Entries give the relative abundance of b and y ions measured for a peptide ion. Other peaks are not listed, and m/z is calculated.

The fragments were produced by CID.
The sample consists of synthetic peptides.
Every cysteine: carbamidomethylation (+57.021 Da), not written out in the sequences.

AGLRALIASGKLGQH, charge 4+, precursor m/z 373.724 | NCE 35
[129.066]=200[b2+] [156.077]=200[y1+] [227.624]=100[y4++] [242.150]=200[b3+] [266.480]=900[y8+++] [291.690]=1700[b6++] [320.182]=500[y6++] [341.157]=200[y3+]
[341.870]=100[y10+++] [348.232]=1400[b7++] [363.698]=1400[y7++] [383.750]=200[b8++] [398.251]=300[b4+] [399.217]=7099[y8++] [417.582]=700[y12+++] [427.266]=100[b9++]
[454.241]=200[y4+] [455.777]=9999[b10++] [469.288]=400[b5+] [474.284]=7299[y14+++] [512.301]=200[y10++] [582.372]=1999[b6+] [695.456]=400[b7+] [726.389]=100[y7+]

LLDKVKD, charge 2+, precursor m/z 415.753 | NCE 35
[134.045]=300[y1+] [227.175]=2600[b2+] [245.155]=100[y4++] [262.140]=500[y2+] [302.669]=1600[y5++] [342.202]=600[b3+] [349.234]=1500[b6++] [359.211]=1300[y6++]
[361.208]=500[y3+] [470.297]=400[b4+] [489.303]=1300[y4+] [569.366]=900[b5+] [604.330]=9999[y5+] [697.461]=400[b6+] [717.414]=1700[y6+]

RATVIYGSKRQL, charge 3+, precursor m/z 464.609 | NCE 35
[271.176]=200[b5++] [272.682]=200[y4++] [316.198]=1000[y5++] [329.193]=400[b3+] [344.709]=2600[y6++] [352.708]=500[b6++] [381.219]=200[b7++] [416.262]=2099[y3+]
[424.735]=700[b8++] [426.240]=3701[y7++] [428.262]=5898[b4+] [482.782]=500[y8++] [488.782]=500[b9++] [532.317]=200[y9++] [541.346]=9999[b5+] [544.357]=1300[y4+]
[566.833]=1200[b10++] [582.840]=200[y10++] [618.359]=800[y11++] [630.862]=300[b11++] [631.389]=1999[y5+] [688.410]=5497[y6+] [704.409]=1200[b6+] [761.430]=800[b7+]
[848.462]=300[b8+] [851.473]=2400[y7+]

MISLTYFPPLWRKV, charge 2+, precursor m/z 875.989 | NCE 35
[332.164]=200[b3+] [402.282]=300[y3+] [445.248]=100[b4+] [448.279]=300[y7++] [546.296]=200[b5+] [588.362]=600[y4+] [603.345]=100[y9++] [653.869]=300[y10++]
[701.446]=200[y5+] [709.359]=200[b6+] [710.411]=600[y11++] [753.927]=2199[y12++] [798.498]=900[y6+] [810.469]=400[y13++] [817.450]=300[b13++] [856.427]=500[b7+]
[895.551]=9999[y7+] [1042.620]=4099[y8+] [1163.617]=200[b10+] [1205.683]=2099[y9+] [1306.731]=1300[y10+] [1419.815]=100[y11+] [1505.797]=200[b12+] [1506.847]=400[y12+]

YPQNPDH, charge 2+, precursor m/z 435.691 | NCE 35
[156.077]=1100[y1+] [261.123]=1100[b2+] [271.104]=200[y2+] [305.633]=600[y5++] [354.159]=9999[y6++] [368.156]=1300[y3+] [389.182]=300[b3+] [482.199]=1300[y4+]
[503.225]=500[b4+] [610.258]=1600[y5+] [707.311]=1000[y6+] [715.305]=1700[b6+]

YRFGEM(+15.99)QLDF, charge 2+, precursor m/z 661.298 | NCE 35
[281.113]=1300[y2+] [320.172]=1500[b2+] [394.197]=200[y3+] [464.703]=800[b7++] [467.240]=300[b3+] [521.245]=2300[b8++] [522.256]=300[y4+] [524.262]=200[b4+]
[578.758]=9999[b9++] [653.304]=600[b5+] [800.340]=700[b6+] [928.398]=1000[b7+] [1002.424]=1400[y8+] [1041.482]=2700[b8+] [1156.509]=500[b9+]

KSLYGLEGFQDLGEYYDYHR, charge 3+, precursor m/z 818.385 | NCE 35
[238.124]=200[y3++] [312.178]=700[y2+] [329.218]=300[b3+] [377.169]=300[y5++] [458.701]=1500[y6++] [475.241]=3601[y3+] [492.282]=1100[b4+] [498.263]=200[b9++]
[523.222]=500[y7++] [549.303]=500[b5+] [551.733]=2400[y8++] [562.293]=200[b10++] [590.268]=4799[y4+] [608.275]=1999[y9++] [619.806]=1899[b11++] [662.387]=2600[b6+]
[665.789]=600[y10++] [676.348]=200[b12++] [704.859]=600[b13++] [729.818]=800[y11++] [753.331]=7699[y5+] [769.380]=1700[b14++] [791.430]=2199[b7+] [803.352]=600[y12++]
[831.863]=1300[y13++] [848.451]=1200[b8+] [850.912]=600[b15++] [896.384]=1200[y14++] [916.395]=7699[y6+] [932.444]=300[b16++] [952.926]=800[y15++] [981.437]=3601[y16++]
[989.957]=900[b17++] [995.520]=2300[b9+] [1045.437]=2500[y7+] [1062.969]=3200[y17++] [1071.489]=400[b18++] [1102.459]=9999[y8+] [1119.510]=2500[y18++] [1123.578]=900[b10+]
[1140.018]=2099[b19++] [1163.027]=7201[y19++] [1215.543]=1300[y9+] [1238.605]=3601[b11+] [1330.570]=1200[y10+] [1351.689]=1200[b12+] [1408.711]=400[b13+] [1458.628]=200[y11+]
[1537.753]=800[b14+] [1662.718]=100[y13+] [1700.817]=200[b15+]

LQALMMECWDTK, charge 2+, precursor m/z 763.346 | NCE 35
[242.150]=4792[b2+] [248.160]=2500[y2+] [313.187]=6874[b3+] [363.187]=2917[y3+] [426.271]=3957[b4+] [549.267]=2917[y4+] [550.714]=1666[y8++] [557.312]=3957[b5+]
[642.775]=625[y10++] [688.352]=3125[b6+] [706.804]=417[y11++] [709.297]=6664[y5+] [817.395]=1875[b7+] [838.340]=7084[y6+] [969.380]=9999[y7+] [977.425]=833[b8+]
[1100.421]=7914[y8+] [1163.505]=833[b9+] [1213.505]=2291[y9+] [1278.532]=1250[b10+] [1284.542]=4167[y10+] [1379.579]=208[b11+]

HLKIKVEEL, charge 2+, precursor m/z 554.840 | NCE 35
[251.150]=4499[b2+] [261.145]=200[y2+] [310.716]=100[b5++] [360.250]=200[b6++] [379.245]=400[b3+] [390.187]=200[y3+] [424.771]=1800[b7++] [429.768]=100[y7++]
[486.310]=1100[y8++] [489.255]=9999[y4+] [492.329]=400[b4+] [617.350]=900[y5+] [620.424]=500[b5+] [719.493]=600[b6+] [730.435]=1800[y6+] [848.535]=1200[b7+]
[858.529]=6298[y7+] [971.614]=1300[y8+] [977.578]=100[b8+]